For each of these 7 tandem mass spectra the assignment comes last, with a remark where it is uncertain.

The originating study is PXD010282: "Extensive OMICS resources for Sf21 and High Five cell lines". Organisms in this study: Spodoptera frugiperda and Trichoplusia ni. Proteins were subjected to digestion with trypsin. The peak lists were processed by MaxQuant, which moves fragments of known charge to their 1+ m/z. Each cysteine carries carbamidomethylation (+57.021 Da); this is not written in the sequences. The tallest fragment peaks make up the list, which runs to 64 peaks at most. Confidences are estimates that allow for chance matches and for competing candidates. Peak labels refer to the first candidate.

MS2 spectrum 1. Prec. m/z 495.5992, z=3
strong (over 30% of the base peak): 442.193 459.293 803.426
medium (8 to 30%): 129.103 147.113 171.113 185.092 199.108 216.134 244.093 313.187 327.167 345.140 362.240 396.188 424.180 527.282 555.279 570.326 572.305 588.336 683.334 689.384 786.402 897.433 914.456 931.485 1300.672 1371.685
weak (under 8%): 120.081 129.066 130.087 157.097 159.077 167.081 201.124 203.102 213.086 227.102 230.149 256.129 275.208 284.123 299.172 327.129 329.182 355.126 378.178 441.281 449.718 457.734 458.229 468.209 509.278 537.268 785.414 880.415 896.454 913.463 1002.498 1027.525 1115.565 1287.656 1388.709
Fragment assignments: 299.17 [b_3+], 913.46 [y_8-H2O+], 1002.50 [y_9+], 1115.57 [y_10+], 1300.67 [y_12+], 1371.69 [y_13+]
Call: LANALAAAAEERER (0.65)
Measured neutral mass: 1483.776 Da

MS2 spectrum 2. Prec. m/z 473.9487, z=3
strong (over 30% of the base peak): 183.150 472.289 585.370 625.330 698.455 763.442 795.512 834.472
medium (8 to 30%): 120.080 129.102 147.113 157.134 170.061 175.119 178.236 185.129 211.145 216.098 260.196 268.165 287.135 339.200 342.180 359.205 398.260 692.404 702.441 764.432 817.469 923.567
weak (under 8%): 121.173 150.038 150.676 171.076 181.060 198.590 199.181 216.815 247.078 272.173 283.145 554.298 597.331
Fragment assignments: 175.12 [y_1+], 183.15 [internal PL-CO], 211.15 [internal PL], 216.10 [b_2+], 268.17 [internal PLG], 272.17 [y_2+], 287.14 [b_3+], 339.20 [internal APLG], 342.18 [y_3-NH3+], 359.21 [y_3+], 398.26 [y_7++], 472.29 [y_4+], 554.30 [b_6+], 585.37 [y_5+], 625.33 [b_7+], 698.46 [y_6+], 795.51 [y_7+], 817.47 [b_9-H2O+], 923.57 [y_9+]
Call: SQAPLGAPLILSPR (0.99)
Cleavages seen: 11 of 13; Measured neutral mass: 1418.824 Da; Order not fixed by the main ion series: S1-Q2, P4-L5

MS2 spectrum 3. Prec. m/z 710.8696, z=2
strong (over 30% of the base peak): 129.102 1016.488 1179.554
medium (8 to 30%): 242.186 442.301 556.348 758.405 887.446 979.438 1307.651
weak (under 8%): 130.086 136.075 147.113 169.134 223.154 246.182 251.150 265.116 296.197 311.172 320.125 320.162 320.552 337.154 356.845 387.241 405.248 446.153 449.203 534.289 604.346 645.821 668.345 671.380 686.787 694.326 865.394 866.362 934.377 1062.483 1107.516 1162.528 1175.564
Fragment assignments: 129.10 [y_1-H2O+], 130.09 [y_1-NH3+], 136.08 [imm(Y)], 147.11 [y_1+], 242.19 [b_2+], 246.18 [y_2+], 296.20 [internal PVV], 311.17 [internal NPV], 387.24 [b_3-H2O+], 405.25 [b_3+], 442.30 [y_4+], 446.15 [internal ESDN], 534.29 [b_4+], 556.35 [y_5+], 645.82 [y_11-NH3++], 671.38 [y_6+], 758.41 [y_7+], 865.39 [b_7+], 887.45 [y_8+], 979.44 [b_8+], 1016.49 [y_9+], 1162.53 [y_10-NH3+], 1175.56 [b_10+], 1179.55 [y_10+], 1307.65 [y_11+]
Call: IKYEESDNPVVK (0.99)
Cleavages seen: 10 of 11; Measured neutral mass: 1419.725 Da; Order not fixed by the main ion series: P9-V10

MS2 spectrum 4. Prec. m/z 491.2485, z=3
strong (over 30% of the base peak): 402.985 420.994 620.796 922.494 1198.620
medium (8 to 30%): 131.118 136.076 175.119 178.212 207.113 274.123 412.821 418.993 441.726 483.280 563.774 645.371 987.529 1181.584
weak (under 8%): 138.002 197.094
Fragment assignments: 175.12 [y_1+], 274.12 [b_2+], 645.37 [y_5+], 987.53 [y_8+], 1181.58 [y_10-NH3+], 1198.62 [y_10+]
Call: ICPNENVNKIDR (0.90)
Cleavages seen: 4 of 11; Measured neutral mass: 1470.724 Da; Order not fixed by the main ion series: I1-C2, P3-N4, E5-V7, N8-D11

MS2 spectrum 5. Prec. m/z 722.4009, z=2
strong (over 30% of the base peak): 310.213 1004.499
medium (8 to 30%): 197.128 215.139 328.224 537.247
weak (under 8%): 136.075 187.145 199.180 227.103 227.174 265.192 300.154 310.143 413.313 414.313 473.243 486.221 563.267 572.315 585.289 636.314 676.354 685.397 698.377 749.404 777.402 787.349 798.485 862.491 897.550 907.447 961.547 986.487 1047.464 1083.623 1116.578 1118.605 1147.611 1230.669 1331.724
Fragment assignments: 187.15 [a_2+], 197.13 [b_2-H2O+], 215.14 [b_2+], 310.21 [b_3-H2O+], 328.22 [b_3+], 563.27 [y_5+], 676.35 [y_6+], 777.40 [y_7+], 1116.58 [y_10+]
Call: ITLLPETISEEAK (0.90)
Cleavages seen: 5 of 12; Measured neutral mass: 1442.787 Da; Order not fixed by the main ion series: I1-T2, L4-E6, S9-K13

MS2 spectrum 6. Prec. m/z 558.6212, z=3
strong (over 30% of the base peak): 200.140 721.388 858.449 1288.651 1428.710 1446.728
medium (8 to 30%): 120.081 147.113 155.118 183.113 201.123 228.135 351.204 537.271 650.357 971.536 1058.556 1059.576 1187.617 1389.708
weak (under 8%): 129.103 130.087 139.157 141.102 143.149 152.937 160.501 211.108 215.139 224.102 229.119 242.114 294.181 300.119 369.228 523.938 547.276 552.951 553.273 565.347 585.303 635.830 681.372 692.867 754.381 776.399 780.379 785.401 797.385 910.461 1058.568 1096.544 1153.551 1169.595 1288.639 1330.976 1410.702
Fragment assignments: 120.08 [imm(F)], 129.10 [y_1-H2O+], 130.09 [y_1-NH3+], 147.11 [y_1+], 183.11 [internal SI-H2O], 200.14 [a_2+], 201.12 [internal SI], 211.11 [b_2-NH3+], 228.14 [b_2+], 294.18 [y_2+], 351.20 [y_3+], 537.27 [y_5+], 552.95 [prec-NH3+++], 585.30 [y_11-H2O++], 635.83 [y_12-H2O++], 650.36 [y_6+], 721.39 [y_7+], 858.45 [y_8+], 971.54 [y_9+], 1058.57 [y_10+], 1169.60 [y_11-H2O+], 1187.62 [y_11+], 1288.65 [y_12+], 1389.71 [y_13+], 1428.71 [y_14-H2O+], 1446.73 [y_14+]
Call: NLGTTESIHALGEGFK (0.99)
Cleavages seen: 13 of 15; Measured neutral mass: 1672.842 Da; Order not fixed by the main ion series: N1-L2, G12-E13

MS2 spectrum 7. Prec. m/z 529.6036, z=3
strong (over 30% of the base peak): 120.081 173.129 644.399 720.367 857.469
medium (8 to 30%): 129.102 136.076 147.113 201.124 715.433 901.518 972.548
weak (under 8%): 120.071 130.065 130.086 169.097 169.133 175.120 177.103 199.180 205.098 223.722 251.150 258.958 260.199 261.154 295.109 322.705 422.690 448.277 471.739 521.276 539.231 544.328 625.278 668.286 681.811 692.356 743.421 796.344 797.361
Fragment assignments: 120.08 [imm(F)], 129.10 [y_1-H2O+], 130.09 [y_1-NH3+], 147.11 [y_1+], 169.10 [internal AP], 177.10 [a_2+], 205.10 [b_2+], 260.20 [y_2+], 322.71 [y_6++], 448.28 [y_4+], 644.40 [y_6+], 668.29 [b_7-H2O+], 715.43 [y_7+], 720.37 [y_14++], 901.52 [y_8+], 972.55 [y_9+]
Call: FGDGTHAWAPVSTLK (0.99)
Cleavages seen: 9 of 14; Measured neutral mass: 1585.789 Da; Order not fixed by the main ion series: D3-H6, P10-V11, S12-T13